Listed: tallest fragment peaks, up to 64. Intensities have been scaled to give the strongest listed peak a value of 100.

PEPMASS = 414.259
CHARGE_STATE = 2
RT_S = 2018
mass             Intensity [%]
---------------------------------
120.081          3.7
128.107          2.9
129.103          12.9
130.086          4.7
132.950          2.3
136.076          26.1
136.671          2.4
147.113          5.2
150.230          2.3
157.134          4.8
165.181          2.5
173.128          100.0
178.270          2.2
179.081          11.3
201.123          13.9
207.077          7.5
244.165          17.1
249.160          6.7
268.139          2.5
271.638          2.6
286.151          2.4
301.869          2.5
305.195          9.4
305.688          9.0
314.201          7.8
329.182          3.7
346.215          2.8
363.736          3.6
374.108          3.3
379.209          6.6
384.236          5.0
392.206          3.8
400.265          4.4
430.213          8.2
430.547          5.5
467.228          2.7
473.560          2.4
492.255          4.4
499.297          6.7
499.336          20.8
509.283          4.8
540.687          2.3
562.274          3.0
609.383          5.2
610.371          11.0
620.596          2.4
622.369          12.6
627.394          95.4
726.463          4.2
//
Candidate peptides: {"TVQVRPK": "near certain"}
Mods: none | Share of listed intensity explained: 65% | Bond coverage: 6 of 6 | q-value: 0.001 | Protein: Protein Spindly (LOC113495390, A0A7E5VNI9) | Organism: Trichoplusia ni | Cleavage: one end was not made by the enzyme
Identified fragments:
y1-H2O 129.103
y1-NH3 130.086
y1 147.113
a2 173.128
b2 201.123
y2 244.165
y5-NH3++ 305.688
y5++ 314.201
b3 329.182
y6++ 363.736
internal QVR 384.236
y3 400.265
y4 499.336
y5-NH3 610.371
y5 627.394
y6 726.463

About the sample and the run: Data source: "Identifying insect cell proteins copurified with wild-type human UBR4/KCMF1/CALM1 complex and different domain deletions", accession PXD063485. Organism of origin: Trichoplusia ni. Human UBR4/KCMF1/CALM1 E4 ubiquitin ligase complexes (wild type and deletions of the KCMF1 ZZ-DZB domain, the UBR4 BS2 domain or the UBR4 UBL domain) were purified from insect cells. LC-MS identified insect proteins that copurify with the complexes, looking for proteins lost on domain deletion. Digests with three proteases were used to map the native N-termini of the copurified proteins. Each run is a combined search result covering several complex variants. Conditions of this sample: strain: High Five cells; material: purified recombinant human UBR4/KCMF1/CALM1 complex with copurified insect proteins; extract: HisTrap affinity and size-exclusion purification. Enzyme used for proteolysis: trypsin. Fragmentation: HCD; instrument: Orbitrap Exploris 480.